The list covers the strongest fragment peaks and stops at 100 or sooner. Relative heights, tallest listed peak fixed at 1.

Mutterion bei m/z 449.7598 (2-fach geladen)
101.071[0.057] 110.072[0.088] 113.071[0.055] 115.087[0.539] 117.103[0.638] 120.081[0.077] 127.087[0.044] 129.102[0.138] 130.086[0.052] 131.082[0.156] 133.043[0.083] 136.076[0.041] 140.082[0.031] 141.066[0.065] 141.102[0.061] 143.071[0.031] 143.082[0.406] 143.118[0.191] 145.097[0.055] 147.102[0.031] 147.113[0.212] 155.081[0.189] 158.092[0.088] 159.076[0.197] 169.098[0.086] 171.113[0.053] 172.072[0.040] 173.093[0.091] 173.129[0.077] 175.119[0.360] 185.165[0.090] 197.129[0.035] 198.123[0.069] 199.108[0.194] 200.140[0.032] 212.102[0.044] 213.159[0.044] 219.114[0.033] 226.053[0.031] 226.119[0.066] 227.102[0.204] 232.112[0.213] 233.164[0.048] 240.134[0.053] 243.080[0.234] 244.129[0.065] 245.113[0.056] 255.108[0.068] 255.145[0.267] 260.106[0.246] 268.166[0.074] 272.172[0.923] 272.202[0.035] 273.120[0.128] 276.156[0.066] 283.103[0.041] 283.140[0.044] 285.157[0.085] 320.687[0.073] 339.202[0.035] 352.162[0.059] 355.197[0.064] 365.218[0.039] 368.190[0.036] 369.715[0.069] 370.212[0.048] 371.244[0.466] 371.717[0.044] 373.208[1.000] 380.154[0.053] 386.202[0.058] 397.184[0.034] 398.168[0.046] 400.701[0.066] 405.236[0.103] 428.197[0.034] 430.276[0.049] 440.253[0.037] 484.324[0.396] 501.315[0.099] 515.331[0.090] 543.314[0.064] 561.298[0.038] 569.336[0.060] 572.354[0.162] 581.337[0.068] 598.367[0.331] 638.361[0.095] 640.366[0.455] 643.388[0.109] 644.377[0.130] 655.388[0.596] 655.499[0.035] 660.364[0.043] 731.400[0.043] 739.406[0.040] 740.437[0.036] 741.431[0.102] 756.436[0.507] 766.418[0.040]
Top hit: AATGNLVPR, 99%
Modified residues: none
Theoretical neutral mass: 897.5032 Da
Error: +2.0 ppm
Intensity explained: 50%
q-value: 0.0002
Taxon: Chlamydomonas reinhardtii
Stretches of unproven order: none
Annotation: {"y2": 272.17, "y6": 655.39, "a2": 115.09, "y7": 756.44, "y3": 371.24, "b2": 143.08, "y4": 484.32, "y1": 175.12, "y5": 598.37, "y2-NH3": 255.15, "internal TG": 159.08, "internal AT-H2O": 155.08, "internal TG-CO": 131.08, "internal TGN": 273.12, "y8-H2O²⁺": 405.24, "y6-NH3": 638.36, "internal AT": 173.09, "internal LV-CO": 185.17, "y1-NH3": 158.09, "internal GNL": 285.16, "y7-H2O²⁺": 369.72, "y5-NH3": 581.34, "internal TGN-H2O": 255.11, "b3-H2O": 226.12, "b3": 244.13, "internal TG-H2O": 141.07, "internal TGNL": 386.20, "internal AT-CO": 145.10, "y7-NH3²⁺": 370.21, "b5-NH3": 398.17, "b4-H2O": 283.14, "internal LV": 213.16, "internal GN": 172.07, "y7-NH3": 739.41, "internal VP": 197.13, "b5-H2O": 397.18}

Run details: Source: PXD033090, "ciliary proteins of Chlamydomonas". Derived from Chlamydomonas reinhardtii. Recorded for this sample: strain: 21gr (CC-1690, mt+); genotype: wild type; material: cilia. Proteins were cut into peptides with trypsin. Instrument = Q Exactive HF; fragmentation = HCD.